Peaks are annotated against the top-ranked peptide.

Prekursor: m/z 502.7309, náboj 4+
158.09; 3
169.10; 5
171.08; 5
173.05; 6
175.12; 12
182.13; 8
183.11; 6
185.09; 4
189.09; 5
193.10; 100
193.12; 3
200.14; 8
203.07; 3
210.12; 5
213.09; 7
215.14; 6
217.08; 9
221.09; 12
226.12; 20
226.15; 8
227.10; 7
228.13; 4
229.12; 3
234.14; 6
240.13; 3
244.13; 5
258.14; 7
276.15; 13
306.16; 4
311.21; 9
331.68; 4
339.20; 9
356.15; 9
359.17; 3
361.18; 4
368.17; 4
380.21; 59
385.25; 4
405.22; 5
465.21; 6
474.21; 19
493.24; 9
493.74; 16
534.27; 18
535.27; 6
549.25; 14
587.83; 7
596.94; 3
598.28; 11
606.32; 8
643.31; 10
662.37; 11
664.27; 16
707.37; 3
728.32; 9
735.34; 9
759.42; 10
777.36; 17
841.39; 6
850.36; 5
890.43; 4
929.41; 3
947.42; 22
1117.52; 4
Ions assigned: 193.10 is a2, 221.09 is b2, 226.12 is int(PAG), 234.14 is y2, 339.20 is int(PAGL), 359.17 is y6-H2O++, 368.17 is y6++, 465.21 is y8-H2O++, 474.21 is y8++, 493.24 is y4-H2O, 598.28 is y5, 643.31 is y12++, 707.37 is y13++, 735.34 is y6, 850.36 is y7, 929.41 is y8-H2O, 947.42 is y8, 1117.52 is y10
Leading candidate: GYGDSDKPAGLPDHSNYSK
Match confidence: 0.99
Mods: none
Formula: C86H126N24O32
Calculated mass: 2006.8970 Da
Precursor error: -1.2 ppm
Intensity explained: 40%
Cleavages seen: 9 of 18
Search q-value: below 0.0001
Neutral mass: 2006.894 Da
Order not fixed by the main ion series: G1-Y2, G3-D6, P8-A9, G10-L11, S15-Y17, S18-K19
Probably mixed in: QVIDGMADR (2+, m/z 502.74): 175.12 is y1, 228.13 is b2, 361.18 is y3, 549.25 is y5, 664.27 is y6, 777.36 is y7

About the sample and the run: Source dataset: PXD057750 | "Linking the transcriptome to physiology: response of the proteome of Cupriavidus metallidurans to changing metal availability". Origin (species): Cupriavidus metallidurans CH34. Conditions of this sample: medium: Tris-buffered mineral salt medium with sodium gluconate. Digestion protease: trypsin. Fragmentation by HCD; spectra measured on Orbitrap Exploris 480.